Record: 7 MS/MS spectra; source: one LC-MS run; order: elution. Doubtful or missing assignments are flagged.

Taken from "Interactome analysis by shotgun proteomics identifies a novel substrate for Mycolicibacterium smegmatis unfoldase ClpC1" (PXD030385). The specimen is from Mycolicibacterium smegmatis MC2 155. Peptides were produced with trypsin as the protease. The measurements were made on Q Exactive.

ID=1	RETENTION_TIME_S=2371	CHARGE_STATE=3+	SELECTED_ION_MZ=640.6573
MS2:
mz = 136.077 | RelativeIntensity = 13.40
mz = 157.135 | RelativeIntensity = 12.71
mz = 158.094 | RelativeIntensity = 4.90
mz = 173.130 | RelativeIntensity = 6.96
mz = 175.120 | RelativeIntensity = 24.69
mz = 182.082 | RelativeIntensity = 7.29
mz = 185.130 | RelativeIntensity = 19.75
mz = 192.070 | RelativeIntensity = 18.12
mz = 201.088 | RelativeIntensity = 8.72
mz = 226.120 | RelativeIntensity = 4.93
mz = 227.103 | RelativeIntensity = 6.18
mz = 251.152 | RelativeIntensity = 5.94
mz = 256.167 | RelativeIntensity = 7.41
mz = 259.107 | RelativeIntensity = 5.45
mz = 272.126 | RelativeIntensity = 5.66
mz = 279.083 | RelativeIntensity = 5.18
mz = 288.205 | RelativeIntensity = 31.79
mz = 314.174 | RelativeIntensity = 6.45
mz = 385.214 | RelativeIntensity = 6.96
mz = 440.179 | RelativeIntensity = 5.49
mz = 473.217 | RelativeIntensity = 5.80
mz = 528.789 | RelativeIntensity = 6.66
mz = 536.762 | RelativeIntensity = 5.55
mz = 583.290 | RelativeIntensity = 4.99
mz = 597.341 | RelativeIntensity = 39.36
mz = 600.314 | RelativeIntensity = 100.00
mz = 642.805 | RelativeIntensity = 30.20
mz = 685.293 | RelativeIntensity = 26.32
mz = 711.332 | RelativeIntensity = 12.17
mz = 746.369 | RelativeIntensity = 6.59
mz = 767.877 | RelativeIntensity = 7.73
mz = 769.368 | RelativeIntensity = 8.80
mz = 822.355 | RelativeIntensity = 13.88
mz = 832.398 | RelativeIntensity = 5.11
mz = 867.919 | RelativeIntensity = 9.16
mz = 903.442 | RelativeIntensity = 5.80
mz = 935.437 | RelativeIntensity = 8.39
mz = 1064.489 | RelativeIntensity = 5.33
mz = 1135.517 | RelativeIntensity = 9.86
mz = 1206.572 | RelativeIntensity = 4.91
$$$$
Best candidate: LAAELHPDRNSDPGAAER with an M+1 precursor, probability 99%
Chemical formula: C79H127N27O29; Matched intensity: 61%
Annotation:
600.314	y6
642.805	y12 2+
685.293	internal PDRNSD
175.120	y1
185.130	b2
157.135	a2
711.332	y13 2+
867.919	y16 2+
201.088	internal AE
767.877	y14 2+
256.167	b3
385.214	b4
314.174	internal AEL
251.152	internal LH
903.442	y17 2+
473.217	internal DRNS
272.126	internal AAE
536.762	y10 2+
832.398	y15 2+
583.290	y6-NH3
226.120	internal PGA
158.094	y1-NH3

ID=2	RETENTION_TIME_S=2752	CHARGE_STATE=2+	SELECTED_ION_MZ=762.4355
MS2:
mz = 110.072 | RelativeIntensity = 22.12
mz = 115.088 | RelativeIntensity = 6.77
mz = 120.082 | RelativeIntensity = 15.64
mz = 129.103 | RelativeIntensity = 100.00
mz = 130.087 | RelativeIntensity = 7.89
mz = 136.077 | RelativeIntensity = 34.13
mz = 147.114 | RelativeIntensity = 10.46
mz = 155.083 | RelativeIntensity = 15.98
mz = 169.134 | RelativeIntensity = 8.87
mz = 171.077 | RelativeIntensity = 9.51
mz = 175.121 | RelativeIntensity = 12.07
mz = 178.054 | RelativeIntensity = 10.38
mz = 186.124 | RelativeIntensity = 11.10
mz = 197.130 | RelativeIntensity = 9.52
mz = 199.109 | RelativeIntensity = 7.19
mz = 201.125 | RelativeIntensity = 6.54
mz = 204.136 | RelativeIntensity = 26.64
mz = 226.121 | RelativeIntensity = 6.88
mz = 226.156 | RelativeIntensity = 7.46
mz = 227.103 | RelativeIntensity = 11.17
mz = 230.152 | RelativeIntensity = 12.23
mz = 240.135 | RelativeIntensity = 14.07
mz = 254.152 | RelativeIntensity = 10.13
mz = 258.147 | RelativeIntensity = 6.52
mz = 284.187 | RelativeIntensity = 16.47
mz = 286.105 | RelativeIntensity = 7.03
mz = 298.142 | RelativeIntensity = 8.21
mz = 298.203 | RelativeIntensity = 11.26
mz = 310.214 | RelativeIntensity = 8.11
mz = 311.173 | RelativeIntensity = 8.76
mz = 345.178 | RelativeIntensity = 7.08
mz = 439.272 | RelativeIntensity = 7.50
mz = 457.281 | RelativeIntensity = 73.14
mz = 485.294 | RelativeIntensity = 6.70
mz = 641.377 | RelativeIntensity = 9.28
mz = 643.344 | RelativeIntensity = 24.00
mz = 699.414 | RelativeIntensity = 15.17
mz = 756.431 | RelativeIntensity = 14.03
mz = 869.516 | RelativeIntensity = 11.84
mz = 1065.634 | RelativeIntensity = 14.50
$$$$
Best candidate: TKN[+0.9840]NPVLIGEPGVGK, probability 80%; alternatively TKNNPVLIGEPGVGK with an M+1 precursor, probability 10%
Either deamidation, or the instrument picked a heavier isotope.
Annotation (top candidate):
129.103	y1-H2O
457.281	y5
204.136	y2
643.344	y7
1065.634	y11
756.431	y8
230.152	b2
869.516	y9
186.124	y2-H2O
147.114	y1
254.152	internal PGV
311.173	internal NPV
310.214	internal PVL
130.087	y1-NH3
345.178	b3

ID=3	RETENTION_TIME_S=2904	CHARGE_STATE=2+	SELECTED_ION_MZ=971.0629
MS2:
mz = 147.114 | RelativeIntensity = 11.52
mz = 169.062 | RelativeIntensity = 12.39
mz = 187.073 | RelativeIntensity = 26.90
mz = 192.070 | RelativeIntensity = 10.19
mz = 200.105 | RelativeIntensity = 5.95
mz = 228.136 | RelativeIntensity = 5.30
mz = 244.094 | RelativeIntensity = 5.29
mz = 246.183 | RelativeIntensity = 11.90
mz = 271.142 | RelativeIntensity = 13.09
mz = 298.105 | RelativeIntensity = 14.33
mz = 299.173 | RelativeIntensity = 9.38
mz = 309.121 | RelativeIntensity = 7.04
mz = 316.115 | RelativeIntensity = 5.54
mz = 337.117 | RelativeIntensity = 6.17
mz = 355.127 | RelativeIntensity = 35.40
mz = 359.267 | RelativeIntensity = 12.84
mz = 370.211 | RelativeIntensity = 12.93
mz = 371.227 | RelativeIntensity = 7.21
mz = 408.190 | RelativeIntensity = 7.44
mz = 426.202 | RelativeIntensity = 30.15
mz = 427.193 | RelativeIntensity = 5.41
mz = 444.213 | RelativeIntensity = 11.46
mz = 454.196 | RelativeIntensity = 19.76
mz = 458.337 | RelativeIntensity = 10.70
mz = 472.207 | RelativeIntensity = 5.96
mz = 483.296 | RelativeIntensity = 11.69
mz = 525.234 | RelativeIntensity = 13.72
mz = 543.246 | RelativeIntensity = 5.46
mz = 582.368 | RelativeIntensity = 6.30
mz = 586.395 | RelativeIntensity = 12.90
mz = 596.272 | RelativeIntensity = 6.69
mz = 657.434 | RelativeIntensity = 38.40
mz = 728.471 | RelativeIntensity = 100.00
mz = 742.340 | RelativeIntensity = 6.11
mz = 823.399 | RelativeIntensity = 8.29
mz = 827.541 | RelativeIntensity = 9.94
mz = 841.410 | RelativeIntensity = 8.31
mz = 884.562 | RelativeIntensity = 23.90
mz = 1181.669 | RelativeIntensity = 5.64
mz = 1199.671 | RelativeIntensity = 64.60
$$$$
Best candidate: EGEGVAAQVLVKLGAELTR with an M+1 precursor, probability 85%
Chemical formula: C84H146N24O28; Matched intensity: 37%
Annotation:
355.127	b4-H2O
187.073	b2
454.196	b5-H2O
298.105	b3-H2O
525.234	b6-H2O
271.142	internal AAQ
370.211	internal VAAQ
169.062	b2-H2O
444.213	a5
299.173	internal AQV
841.410	b9
823.399	b9-H2O
596.272	b7-H2O
742.340	b8
472.207	b5
1181.669	b12
316.115	b3
543.246	b6
228.136	internal GVA
244.094	internal GEG

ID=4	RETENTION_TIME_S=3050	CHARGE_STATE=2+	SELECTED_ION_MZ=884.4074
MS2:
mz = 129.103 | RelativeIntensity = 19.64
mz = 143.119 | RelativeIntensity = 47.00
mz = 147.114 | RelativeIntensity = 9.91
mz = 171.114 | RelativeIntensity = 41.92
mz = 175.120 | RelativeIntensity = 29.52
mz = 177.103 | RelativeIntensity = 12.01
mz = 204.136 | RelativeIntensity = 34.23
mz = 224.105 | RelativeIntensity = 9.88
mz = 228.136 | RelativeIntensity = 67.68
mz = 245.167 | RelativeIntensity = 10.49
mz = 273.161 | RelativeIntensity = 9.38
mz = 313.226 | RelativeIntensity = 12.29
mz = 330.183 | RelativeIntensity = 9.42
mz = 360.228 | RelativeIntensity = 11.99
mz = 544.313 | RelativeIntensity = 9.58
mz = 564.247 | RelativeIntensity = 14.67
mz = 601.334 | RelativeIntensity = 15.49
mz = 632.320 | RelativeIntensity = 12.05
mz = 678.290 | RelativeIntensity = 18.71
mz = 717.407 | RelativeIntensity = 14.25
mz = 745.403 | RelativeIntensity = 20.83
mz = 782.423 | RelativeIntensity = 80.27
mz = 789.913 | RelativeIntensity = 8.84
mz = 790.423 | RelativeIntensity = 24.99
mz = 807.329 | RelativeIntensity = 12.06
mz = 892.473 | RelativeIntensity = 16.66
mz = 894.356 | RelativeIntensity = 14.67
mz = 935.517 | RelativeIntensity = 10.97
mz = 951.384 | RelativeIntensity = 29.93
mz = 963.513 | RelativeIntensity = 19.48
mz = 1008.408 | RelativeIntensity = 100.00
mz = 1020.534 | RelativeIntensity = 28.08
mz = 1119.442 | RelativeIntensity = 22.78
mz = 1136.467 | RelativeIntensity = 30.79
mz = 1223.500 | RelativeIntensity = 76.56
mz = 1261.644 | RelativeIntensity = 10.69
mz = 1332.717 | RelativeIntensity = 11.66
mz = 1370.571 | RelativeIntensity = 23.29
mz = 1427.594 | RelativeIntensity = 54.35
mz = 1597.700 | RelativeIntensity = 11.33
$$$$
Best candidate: AVGLGFSQGGSENN[-17.0265]YER, probability 65%; alternatively AVGLGFSQGGSEN[-17.0265]NYER, probability 5%
Same sequence; the site is what is uncertain.
Annotation (top candidate):
1008.408	y9
1223.500	y11
228.136	b3
1427.594	y13
143.119	a2
171.114	b2
1136.467	y10
951.384	y8
175.120	y1
1370.571	y12
1119.442	y10-NH3
678.290	y5
564.247	y4
807.329	y6
1597.700	y15

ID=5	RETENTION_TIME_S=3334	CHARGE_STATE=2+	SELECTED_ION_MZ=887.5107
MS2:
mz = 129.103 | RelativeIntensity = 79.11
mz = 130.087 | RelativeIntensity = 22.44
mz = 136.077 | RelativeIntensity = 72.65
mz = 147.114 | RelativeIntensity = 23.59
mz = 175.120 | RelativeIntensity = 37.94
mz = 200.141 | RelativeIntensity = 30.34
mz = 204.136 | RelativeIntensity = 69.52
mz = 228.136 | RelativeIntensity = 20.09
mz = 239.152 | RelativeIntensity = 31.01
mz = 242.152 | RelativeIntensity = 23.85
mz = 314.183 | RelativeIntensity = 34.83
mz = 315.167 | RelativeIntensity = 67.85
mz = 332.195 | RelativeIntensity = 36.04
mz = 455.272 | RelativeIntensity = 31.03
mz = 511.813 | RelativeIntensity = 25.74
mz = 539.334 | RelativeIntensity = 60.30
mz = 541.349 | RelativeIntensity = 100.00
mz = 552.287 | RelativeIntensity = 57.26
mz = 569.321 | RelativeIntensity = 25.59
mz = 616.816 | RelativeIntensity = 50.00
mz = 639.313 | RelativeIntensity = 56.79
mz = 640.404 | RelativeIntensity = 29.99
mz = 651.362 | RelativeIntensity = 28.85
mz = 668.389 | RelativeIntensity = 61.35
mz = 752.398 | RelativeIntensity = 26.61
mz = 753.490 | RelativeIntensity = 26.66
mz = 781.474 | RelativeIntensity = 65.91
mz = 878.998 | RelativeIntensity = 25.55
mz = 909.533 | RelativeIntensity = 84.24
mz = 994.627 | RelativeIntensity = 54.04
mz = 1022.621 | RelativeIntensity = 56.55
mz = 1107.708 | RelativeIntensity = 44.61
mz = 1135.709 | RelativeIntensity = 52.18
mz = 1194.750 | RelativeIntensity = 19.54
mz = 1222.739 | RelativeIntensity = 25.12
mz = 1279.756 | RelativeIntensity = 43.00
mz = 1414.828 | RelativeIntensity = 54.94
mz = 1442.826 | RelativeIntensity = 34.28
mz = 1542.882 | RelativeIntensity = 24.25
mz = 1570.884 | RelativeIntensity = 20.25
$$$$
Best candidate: unknown

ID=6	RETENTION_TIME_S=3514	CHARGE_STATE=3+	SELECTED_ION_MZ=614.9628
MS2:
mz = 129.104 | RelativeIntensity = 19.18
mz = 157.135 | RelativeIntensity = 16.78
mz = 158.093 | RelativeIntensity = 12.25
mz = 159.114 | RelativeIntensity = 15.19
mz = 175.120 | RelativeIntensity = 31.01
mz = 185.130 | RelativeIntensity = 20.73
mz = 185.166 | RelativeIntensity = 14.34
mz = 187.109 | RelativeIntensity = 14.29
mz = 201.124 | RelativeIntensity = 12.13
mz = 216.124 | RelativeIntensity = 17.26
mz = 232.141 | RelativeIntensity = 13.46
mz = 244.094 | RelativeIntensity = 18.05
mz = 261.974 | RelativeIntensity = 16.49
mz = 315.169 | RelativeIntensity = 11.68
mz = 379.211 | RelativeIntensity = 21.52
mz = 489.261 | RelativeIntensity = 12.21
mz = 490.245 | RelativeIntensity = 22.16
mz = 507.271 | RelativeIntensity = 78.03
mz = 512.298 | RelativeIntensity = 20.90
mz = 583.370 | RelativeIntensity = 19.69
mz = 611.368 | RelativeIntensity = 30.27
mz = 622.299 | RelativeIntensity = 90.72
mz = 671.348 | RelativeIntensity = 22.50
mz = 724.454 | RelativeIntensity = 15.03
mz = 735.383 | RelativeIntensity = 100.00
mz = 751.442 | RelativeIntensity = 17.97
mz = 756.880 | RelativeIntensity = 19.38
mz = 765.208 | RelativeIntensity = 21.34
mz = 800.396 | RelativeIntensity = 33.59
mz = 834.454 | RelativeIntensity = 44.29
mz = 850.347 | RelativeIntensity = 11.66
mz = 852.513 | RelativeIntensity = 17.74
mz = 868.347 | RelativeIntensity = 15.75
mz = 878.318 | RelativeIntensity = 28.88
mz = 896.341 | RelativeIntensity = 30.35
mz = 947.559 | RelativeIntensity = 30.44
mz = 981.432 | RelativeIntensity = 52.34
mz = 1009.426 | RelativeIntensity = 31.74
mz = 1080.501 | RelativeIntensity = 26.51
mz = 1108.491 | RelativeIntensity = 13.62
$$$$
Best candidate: unassigned

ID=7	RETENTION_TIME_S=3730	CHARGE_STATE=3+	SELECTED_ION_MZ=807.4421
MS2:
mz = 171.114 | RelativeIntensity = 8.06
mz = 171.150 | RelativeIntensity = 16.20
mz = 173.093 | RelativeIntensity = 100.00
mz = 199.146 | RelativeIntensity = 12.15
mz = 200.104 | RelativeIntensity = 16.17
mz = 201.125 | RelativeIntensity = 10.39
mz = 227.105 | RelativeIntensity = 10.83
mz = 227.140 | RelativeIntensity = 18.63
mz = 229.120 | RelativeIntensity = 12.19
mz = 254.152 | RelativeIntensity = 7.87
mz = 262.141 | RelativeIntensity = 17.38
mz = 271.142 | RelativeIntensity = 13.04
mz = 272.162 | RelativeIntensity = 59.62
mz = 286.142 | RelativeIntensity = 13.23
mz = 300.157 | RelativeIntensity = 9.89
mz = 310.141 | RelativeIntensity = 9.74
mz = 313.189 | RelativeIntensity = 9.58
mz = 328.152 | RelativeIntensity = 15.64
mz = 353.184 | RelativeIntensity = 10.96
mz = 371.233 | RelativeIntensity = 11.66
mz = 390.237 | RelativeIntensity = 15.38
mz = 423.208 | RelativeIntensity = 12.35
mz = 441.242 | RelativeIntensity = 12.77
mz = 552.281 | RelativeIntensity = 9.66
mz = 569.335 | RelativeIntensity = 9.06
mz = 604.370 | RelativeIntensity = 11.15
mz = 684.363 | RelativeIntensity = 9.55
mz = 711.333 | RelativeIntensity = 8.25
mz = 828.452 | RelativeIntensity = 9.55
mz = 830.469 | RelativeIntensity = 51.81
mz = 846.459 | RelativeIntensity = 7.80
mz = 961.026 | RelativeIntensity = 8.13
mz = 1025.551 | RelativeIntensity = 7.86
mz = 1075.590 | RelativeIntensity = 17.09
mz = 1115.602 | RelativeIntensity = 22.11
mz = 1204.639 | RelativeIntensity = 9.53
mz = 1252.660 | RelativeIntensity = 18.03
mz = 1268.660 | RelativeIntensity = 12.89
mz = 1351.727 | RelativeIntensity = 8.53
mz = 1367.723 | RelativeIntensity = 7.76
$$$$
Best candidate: TAVVEGLAQAIVH[+15.9949]GEVPETLKDK, probability 70%
Annotation:
173.093	b2
272.162	b3
830.469	y7
1115.602	y10
262.141	y2
171.150	internal VV-CO
200.104	internal AQ
328.152	internal PET
390.237	y3
286.142	internal VEG
271.142	internal AQA
1268.660	y11
229.120	internal VE
199.146	internal VV
371.233	b4
604.370	y5
227.105	internal PE
201.125	internal VE-CO
300.157	internal EGL
310.141	internal PET-H2O
313.189	internal LAQ
684.363	y12 2+
569.335	internal PETLK
961.026	y18 2+
171.114	internal AV
254.152	b3-H2O
1025.551	y19 2+
1367.723	y12